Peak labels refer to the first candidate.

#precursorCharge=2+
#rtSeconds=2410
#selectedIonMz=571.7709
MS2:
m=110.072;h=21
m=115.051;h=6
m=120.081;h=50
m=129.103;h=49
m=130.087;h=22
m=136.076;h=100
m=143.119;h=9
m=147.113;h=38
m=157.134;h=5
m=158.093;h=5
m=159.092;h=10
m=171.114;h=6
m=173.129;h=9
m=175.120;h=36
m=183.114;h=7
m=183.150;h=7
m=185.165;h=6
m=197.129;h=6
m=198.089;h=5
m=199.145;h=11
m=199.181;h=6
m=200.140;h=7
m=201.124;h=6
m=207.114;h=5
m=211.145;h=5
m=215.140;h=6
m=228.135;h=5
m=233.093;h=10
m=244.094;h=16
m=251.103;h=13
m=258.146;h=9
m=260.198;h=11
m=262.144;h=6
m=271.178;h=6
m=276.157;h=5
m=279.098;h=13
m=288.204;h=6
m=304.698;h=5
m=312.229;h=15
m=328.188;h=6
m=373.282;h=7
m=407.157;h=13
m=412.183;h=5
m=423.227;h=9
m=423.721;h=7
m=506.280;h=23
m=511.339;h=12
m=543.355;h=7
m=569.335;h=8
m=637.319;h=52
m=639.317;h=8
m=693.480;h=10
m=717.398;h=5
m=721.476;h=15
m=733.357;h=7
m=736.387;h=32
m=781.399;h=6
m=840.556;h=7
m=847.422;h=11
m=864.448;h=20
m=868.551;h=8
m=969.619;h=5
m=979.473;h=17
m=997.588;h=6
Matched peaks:
| m/z | ion |
|---|---|
| 175.120 | y1+ +R |
| 288.204 | y2+ +I |
| 506.280 | y4+ +SM |
| 637.319 | y5+ +M |
| 736.387 | y6+ +V |
| 864.448 | y7+ +Q |
| 979.473 | y8+ +D |
| 279.098 | b2+ +YD |
| 407.157 | b3+ +Q |
| 158.093 | y1-NH3+ |
| 271.178 | y2-NH3+ |
| 847.422 | y7-NH3+ |
| 423.721 | y7-H2O++ |
| 251.103 | a2+ |
| 200.140 | int. QV-CO |
| 228.135 | int. QV |
| 244.094 | int. DQ |
| 136.076 | imm(Y) |
Peptide candidates:
1. YDQVMSMIR [99%]
Modifications: none
Molecular formula: C48H79N13O15S2
Share of listed intensity explained: 44%
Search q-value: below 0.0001

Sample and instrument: The protease here was trypsin. The data were collected using HCD fragmentation.